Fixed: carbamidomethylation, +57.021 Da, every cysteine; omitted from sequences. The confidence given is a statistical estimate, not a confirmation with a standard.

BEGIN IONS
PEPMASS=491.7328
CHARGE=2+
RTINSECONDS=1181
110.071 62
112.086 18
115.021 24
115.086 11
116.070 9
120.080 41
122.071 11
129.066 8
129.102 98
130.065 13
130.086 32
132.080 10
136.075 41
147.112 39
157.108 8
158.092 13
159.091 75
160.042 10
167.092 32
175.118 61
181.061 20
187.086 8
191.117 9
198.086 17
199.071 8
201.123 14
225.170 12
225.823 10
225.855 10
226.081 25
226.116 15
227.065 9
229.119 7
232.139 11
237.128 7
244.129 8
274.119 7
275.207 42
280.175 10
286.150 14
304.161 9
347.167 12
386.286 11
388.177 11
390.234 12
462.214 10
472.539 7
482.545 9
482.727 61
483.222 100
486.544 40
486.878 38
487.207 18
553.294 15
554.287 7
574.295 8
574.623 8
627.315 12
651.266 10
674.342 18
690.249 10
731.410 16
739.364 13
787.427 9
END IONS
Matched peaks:
y1-H2O 129.10
y1-NH3 130.09
imm. Y 136.08
y1 147.11
imm. W 159.09
b2-H2O 226.08
b2-NH3 227.07
y2 275.21
y3 390.23
parent-H2O 2+ 482.73
parent-NH3 2+ 483.22
y4 553.29
b5-H2O 690.25
y5 739.36
Proposed sequence: QDWYDKK
Assignment confidence: secure, 99%
Runners-up: none close
Modifications: none
Chemical formula: C45H63N11O14
Monoisotopic mass: 981.4556 Da
Share of listed intensity explained: 43%
Bond coverage: 5 of 6
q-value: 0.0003
Order not fixed by the main ion series: Q1-D2

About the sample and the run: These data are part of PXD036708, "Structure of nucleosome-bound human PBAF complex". Sample origin: Homo sapiens. Experimental condition: strain: Expi293F; material: purified recombinant PBAF complex bound to acetylated nucleosome; treatment: DSS cross-linking with ADP-BeF3. enzyme=trypsin. Data were collected with HCD fragmentation on Q Exactive.